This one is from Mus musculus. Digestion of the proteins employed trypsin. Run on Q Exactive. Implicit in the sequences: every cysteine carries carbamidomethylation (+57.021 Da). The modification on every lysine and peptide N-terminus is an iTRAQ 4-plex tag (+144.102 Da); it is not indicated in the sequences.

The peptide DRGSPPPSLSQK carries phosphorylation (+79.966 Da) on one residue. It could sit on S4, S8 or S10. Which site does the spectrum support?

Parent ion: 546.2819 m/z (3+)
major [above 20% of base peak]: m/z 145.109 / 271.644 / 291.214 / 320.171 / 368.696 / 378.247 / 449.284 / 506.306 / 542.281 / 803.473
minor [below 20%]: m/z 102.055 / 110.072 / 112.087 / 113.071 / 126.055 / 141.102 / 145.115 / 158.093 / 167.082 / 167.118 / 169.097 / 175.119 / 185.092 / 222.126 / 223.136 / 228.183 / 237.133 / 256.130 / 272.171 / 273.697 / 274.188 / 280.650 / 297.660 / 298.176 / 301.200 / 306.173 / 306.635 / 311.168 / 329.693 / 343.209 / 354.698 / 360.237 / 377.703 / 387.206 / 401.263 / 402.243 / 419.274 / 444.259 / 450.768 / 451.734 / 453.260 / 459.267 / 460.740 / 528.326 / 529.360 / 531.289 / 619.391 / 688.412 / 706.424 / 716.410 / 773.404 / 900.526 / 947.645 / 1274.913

Modified at S4: DRGS(+79.97)PPPSLSQK. Looking at y(7)(2+) at 450.768, y(5) at 706.424 and y(6) at 803.473, the match is with S4, not with S8. y(3) at 506.306, y(5) at 706.424 and y(6) at 803.473 can be matched with the modification on S4, but not with it on S10.

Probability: 0.99
Ions assigned: y(1) 291.214, y(2) 419.274, y(3) 506.306, y(4) 619.391, y(5) 706.424, y(6) 803.473, y(6)(2+) 402.243, y(7) 900.526, y(7)(2+) 450.768, b(3)(2+) 237.133, y(1)-NH3 274.188, y(2)-H2O 401.263, y(5)-H2O 688.412, b(4)-H3PO4 542.281, b(4)-H3PO4(2+) 271.644, b(5)-H3PO4(2+) 320.171, b(6)-H3PO4(2+) 368.696, b(8)-H3PO4(2+) 460.740, int. PS-H2O 167.082, int. PS 185.092, int. PSL 298.176, R-NH3 immonium 112.087, tag ion 145.109